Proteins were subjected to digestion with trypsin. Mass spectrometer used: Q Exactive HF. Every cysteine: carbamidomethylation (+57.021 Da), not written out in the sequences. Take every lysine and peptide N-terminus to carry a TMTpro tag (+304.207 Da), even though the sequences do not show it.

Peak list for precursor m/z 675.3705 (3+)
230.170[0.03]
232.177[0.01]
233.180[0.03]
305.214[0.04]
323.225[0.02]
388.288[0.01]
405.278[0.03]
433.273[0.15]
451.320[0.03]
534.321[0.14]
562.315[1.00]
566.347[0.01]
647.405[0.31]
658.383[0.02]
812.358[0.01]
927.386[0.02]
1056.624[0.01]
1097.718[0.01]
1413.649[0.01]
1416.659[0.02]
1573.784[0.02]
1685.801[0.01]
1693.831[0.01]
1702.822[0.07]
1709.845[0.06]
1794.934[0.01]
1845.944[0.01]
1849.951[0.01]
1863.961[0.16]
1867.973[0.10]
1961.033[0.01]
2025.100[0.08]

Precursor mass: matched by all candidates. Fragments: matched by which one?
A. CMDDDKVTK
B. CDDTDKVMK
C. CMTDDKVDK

C, peptide CMTDDKVDK. Matched fragment ions of the b and y series: 2 for A, 2 for B and 6 for C.

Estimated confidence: confident, 99%
Peaks accounted for: 451.320 y(1) | 566.347 y(2) | 1097.718 y(4) | 812.358 b(4) | 927.386 b(5) | 1573.784 b(8) | 647.405 y(3)-H2O | 305.214 intact tag